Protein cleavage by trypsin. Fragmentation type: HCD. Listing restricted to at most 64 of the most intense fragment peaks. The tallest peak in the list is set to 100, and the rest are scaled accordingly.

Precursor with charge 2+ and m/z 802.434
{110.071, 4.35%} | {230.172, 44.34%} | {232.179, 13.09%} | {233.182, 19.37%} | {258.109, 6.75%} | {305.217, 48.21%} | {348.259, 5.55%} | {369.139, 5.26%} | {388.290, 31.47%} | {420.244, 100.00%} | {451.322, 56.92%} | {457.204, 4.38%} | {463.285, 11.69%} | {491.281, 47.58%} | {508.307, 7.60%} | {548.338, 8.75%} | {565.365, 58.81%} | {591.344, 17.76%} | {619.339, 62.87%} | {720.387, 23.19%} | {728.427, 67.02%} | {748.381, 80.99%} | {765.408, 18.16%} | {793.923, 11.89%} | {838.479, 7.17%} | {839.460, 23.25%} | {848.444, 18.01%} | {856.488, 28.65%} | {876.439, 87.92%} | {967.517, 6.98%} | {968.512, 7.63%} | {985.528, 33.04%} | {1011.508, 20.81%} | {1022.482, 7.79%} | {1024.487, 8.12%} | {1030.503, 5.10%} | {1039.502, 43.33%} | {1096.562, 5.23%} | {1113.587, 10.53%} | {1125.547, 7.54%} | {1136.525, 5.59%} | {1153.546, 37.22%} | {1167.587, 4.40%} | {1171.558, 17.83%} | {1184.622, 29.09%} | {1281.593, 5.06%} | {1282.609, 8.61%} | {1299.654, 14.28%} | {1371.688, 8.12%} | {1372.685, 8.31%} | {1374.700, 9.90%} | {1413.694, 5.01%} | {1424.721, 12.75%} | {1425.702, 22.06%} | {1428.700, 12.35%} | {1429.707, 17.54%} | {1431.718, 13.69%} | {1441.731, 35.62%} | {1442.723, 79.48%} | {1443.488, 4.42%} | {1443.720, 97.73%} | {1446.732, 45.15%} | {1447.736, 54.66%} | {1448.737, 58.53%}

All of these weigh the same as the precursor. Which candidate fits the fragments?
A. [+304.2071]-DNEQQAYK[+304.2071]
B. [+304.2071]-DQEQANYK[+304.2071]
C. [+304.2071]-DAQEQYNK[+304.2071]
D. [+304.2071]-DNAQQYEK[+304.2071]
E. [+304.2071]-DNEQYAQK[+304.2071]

C ([+304.2071]-DAQEQYNK[+304.2071]). b and y ions with a match: 4 for A, 6 for B, 14 for C, 5 for D and 4 for E.

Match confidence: 99%
Marked peaks:
mz,ion
451.322,y1
565.365,y2
728.427,y3
856.488,y4
985.528,y5
1113.587,y6
1184.622,y7
420.244,b1
491.281,b2
619.339,b3
748.381,b4
876.439,b5
1039.502,b6
1153.546,b7
548.338,y2-NH3
838.479,y4-H2O
839.460,y4-NH3
967.517,y5-H2O
1096.562,y6-NH3
1022.482,b6-NH3
1136.525,b7-NH3
463.285,a2
591.344,a3
720.387,a4
848.444,a5
1011.508,a6
1125.547,a7
793.923,precursor-NH3^2+
258.109,int(QE)
457.204,int(AQEQ)
305.217,cleaved tag
968.512,y5-H2O isotope